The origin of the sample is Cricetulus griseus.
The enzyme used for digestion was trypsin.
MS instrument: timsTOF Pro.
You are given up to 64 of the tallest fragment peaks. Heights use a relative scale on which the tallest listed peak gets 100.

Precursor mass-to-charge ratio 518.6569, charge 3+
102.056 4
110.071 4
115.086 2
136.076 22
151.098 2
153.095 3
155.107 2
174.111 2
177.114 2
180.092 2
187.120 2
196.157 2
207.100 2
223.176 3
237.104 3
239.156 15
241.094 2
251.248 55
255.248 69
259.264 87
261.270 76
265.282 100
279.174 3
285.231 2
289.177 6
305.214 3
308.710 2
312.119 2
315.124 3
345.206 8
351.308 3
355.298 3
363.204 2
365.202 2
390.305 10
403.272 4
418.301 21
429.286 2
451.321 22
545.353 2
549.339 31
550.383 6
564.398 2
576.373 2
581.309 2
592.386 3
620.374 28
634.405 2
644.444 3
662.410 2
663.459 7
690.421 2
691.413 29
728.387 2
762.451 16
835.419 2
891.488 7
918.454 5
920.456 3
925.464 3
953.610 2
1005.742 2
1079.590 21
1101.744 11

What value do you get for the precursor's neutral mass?
1552.949 Da, which is the difference m/z − 1.00728 multiplied by 3.

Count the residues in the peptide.
9 amino acid residues.

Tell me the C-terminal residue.
Lysine, i.e. K.

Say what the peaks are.
102.056: immonium E, 305.214: tag ion, 390.305: a1, 418.301: b1, 451.321: y1, 549.339: b2, 550.383: y2, 592.386: a3, 620.374: b3, 691.413: b4, 762.451: b5, 891.488: b6

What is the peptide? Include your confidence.
(tmtpro)-LMAAAELVK(tmtpro) [0.99]

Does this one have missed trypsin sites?
No site was missed.

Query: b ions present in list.
b1, b2, b3, b4, b5 and b6.

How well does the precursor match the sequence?
Since the calculated m/z is 518.6575, the error works out to -1.2 ppm.